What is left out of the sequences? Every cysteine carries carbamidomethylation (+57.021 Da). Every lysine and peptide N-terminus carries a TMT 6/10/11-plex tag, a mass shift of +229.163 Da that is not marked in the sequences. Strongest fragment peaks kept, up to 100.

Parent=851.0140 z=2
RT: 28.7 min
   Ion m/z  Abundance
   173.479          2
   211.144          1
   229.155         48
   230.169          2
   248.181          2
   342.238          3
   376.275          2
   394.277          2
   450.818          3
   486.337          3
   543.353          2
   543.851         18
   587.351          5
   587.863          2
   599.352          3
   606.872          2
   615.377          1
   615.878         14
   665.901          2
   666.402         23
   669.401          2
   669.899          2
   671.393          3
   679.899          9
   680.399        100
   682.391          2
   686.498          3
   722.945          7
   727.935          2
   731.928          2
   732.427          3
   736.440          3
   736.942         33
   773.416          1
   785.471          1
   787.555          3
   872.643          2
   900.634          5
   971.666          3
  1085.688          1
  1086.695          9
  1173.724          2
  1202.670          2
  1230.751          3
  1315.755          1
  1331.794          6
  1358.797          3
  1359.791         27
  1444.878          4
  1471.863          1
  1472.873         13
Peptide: KVTIADSGELPL
How sure: 0.99
PTMs: only the fixed ones | From protein: Peptidyl-prolyl cis-trans isomerase (CHLRE_06g284900v5, A8J282) | Protein positions: 211-222 | Neutral mass: 1700.013 Da | Stretches of unproven order: K1-V2, T3-I4
Annotated peaks: y2-18 at 211.144, y2 at 229.155, cleaved tag at 230.169, y3 at 342.238, b6^2 at 543.851, b8-18^2 at 606.872, b8^2 at 615.878, b9-18^2 at 671.393, b9^2 at 680.399, b2 at 686.498, b10-18^2 at 727.935, b10^2 at 736.942, b11^2 at 785.471, b4 at 900.634, b5 at 971.666, b6 at 1086.695, b7 at 1173.724, b8 at 1230.751, a9 at 1331.794, b9 at 1359.791, a10 at 1444.878, b10 at 1472.873

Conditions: The sample was sourced from Chlamydomonas reinhardtii. The study examines extracellular vesicles released by the green microalga Chlamydomonas reinhardtii at different growth stages and under nitrogen depletion. EV proteomes were compared across logarithmic growth, nitrogen depletion and plateau (stationary) stage cultures, each in triplicate. Sample details: material: extracellular vesicles from culture medium. Proteolysis was carried out with trypsin. For these measurements the instrument was Orbitrap Fusion and fragmentation was done by HCD.